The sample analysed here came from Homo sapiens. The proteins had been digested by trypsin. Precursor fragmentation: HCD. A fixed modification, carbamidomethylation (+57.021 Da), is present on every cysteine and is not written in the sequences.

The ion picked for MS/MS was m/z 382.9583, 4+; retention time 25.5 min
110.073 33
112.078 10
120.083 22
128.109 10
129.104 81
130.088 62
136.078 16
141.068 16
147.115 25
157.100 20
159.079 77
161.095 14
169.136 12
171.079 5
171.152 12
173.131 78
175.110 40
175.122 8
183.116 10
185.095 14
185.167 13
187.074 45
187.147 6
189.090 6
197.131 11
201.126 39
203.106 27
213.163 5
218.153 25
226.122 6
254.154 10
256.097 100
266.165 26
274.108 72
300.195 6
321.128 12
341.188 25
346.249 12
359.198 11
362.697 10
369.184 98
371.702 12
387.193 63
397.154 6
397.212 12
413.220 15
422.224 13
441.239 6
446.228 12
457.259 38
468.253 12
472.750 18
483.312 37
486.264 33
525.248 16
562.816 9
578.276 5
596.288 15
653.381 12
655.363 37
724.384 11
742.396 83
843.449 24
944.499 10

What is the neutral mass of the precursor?
The neutral mass is 1527.804 Da, from (m/z − 1.00728) × 4.

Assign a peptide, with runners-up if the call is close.
DASLVVTTSGDHKAK (prob. 99%)

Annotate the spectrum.
256.097 -> b3-H2O; 369.184 -> b4-H2O; 742.396 -> y7; 129.104 -> y1-H2O; 159.079 -> a2; 274.108 -> b3; 387.193 -> b4; 130.088 -> y1-NH3; 187.074 -> b2; 175.110 -> int(TT-CO); 201.126 -> y2-NH3; 483.312 -> y4; 655.363 -> y6; 486.264 -> b5; 110.073 -> imm H; 203.106 -> int(TT); 266.165 -> int(HK); 147.115 -> y1; 218.153 -> y2; 843.449 -> y8; 472.750 -> y9 2+; 413.220 -> y8-H2O 2+; 185.095 -> int(TT-H2O); 161.095 -> int(TS-CO); 422.224 -> y8 2+; 185.167 -> int(LV-CO); 371.702 -> y7 2+; 346.249 -> y3; 468.253 -> b5-H2O; 359.198 -> a4; 724.384 -> y7-H2O; 362.697 -> y7-H2O 2+; 944.499 -> y9; 562.816 -> y11-H2O 2+; 300.195 -> int(SLV); 189.090 -> int(TS); 397.154 -> int(SGDH); 213.163 -> int(LV); 171.079 -> int(TS-H2O)